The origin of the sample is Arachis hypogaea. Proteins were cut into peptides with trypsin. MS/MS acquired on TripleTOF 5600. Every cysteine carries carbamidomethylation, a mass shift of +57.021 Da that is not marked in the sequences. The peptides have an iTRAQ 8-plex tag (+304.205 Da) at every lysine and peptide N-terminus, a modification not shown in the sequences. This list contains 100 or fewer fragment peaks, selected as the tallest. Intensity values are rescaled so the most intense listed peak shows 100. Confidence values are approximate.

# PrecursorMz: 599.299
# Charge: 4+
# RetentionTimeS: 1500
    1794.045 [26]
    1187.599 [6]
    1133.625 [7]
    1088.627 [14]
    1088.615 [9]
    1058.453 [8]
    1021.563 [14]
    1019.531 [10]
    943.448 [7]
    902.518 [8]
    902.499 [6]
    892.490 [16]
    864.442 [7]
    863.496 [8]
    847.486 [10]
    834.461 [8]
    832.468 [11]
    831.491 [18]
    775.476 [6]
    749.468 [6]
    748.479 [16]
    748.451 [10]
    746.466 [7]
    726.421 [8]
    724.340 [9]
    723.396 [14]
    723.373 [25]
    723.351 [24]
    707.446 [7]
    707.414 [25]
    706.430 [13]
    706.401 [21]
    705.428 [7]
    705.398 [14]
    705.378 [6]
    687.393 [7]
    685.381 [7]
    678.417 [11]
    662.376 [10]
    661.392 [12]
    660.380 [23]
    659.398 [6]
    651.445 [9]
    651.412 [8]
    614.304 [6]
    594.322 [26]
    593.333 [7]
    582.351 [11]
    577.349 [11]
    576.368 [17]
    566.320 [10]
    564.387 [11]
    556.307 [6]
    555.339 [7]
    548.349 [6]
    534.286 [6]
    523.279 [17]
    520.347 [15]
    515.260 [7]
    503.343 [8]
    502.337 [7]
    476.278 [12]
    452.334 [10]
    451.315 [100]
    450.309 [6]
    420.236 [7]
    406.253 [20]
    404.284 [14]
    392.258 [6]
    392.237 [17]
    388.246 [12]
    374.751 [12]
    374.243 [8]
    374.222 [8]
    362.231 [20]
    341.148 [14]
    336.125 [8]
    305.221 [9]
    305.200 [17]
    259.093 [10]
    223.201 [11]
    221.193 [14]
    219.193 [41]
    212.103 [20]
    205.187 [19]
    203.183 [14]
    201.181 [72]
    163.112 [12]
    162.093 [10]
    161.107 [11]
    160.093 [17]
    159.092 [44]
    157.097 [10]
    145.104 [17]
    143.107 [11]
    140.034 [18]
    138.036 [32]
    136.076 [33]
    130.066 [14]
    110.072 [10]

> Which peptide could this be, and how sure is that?
SMAEYGDFTPNEPSIK, probability 99%

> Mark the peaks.
y1 +K 451.315
y2 +I 564.387
y3 +S 651.445
y4 +P 748.479
y4 2+ 374.751
y7 +PNE 1088.627
b1 +S 392.237
b2 +M 523.279
b3 +A 594.322
b4 +E 723.373
b6 +YG 943.448
b7 +D 1058.453
y9-NH3 2+ 660.380
b4-H2O 705.378
a3 566.320
int PNE 341.148
imm(Y) 136.076